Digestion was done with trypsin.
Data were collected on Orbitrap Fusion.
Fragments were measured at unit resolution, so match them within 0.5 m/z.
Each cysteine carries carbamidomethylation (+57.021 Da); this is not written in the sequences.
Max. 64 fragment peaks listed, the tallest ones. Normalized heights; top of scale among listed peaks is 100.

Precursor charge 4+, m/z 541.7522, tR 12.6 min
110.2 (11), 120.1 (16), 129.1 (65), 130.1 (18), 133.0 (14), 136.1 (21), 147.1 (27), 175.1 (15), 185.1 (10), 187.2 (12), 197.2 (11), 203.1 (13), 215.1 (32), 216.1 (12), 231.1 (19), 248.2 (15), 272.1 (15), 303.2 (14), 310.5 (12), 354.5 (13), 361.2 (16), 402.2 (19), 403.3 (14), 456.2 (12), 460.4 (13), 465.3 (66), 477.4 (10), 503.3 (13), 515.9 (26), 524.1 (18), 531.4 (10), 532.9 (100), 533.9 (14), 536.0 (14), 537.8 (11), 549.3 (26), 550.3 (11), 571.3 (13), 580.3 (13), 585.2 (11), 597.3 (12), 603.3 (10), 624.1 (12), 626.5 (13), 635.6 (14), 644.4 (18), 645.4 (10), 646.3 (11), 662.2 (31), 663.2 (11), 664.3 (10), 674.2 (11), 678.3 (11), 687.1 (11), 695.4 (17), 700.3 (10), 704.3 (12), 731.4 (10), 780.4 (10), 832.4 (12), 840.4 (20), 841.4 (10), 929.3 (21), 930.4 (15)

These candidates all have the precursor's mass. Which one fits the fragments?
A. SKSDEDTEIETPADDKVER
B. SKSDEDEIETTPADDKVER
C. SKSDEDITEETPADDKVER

Which one? C, SKSDEDITEETPADDKVER.

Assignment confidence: 0.99
Interpreted peaks: 465.3 = y8++ | 662.2 = b6 | 515.9 = y9++ | 929.3 = y8 | 695.4 = y12++ | 930.4 = y8 iso1 | 175.1 = y1 | 303.2 = b3 | 503.3 = b9++ | 580.3 = y10++ | 832.4 = y7 | 663.2 = b6 iso1 | 646.3 = y5 | 531.4 = y4